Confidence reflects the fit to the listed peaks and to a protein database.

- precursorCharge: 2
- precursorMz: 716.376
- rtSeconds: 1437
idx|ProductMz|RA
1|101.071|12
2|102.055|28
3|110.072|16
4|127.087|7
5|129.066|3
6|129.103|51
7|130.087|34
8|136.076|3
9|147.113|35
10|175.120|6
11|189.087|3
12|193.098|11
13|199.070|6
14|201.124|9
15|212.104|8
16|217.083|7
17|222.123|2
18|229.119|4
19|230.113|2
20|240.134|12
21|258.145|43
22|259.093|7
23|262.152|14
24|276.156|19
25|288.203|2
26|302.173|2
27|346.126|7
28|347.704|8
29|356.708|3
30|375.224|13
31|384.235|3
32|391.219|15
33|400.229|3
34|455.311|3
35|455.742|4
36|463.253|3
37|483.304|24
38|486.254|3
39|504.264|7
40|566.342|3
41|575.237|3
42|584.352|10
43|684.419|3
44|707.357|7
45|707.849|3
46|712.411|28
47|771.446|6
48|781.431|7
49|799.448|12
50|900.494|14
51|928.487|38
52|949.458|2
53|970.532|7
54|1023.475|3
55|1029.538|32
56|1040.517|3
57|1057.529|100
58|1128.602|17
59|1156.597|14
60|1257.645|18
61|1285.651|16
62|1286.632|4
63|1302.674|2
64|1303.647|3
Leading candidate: [Carbamidomethyl]-RGIVTQSEEVEK, probability 0.50
Precursor neutral mass: 1430.737 Da
Assignments:
  101.071 Imm-Q
  102.055 Imm-E
  129.103 y1-H2O
  130.087 y1-NH3
  147.113 y1
  189.087 SE-CO internal
  199.070 SE-H2O internal
  201.124 VT internal
  212.104 TQ-H2O internal
  217.083 SE internal
  229.119 EV internal
  230.113 TQ internal
  258.145 y2-H2O
  259.093 EE internal
  276.156 y2
  346.126 SEE internal
  347.704 b6-H2O++
  356.708 b6++
  375.224 y3
  384.235 b3
  391.219 b7-H2O++
  400.229 b7++
  455.311 a4
  455.742 b8-H2O++
  483.304 b4
  486.254 y4-H2O
  504.264 y4
  566.342 b5-H2O
  584.352 b5
  684.419 a6
  712.411 b6
  771.446 a7
  781.431 b7-H2O
  799.448 b7
  900.494 a8
  928.487 b8
  1029.538 a9
  1057.529 b9
  1128.602 a10
  1156.597 b10
  1257.645 a11
  1285.651 b11

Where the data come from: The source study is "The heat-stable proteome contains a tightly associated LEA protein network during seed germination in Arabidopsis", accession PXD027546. Material from Arabidopsis thaliana was analysed. Experimental condition: strain: Col-0; genotype: wild type; extract: heat-stable protein fraction. Enzymatic digestion was performed using trypsin. For these measurements the instrument was Q Exactive HF and fragmentation was done by HCD.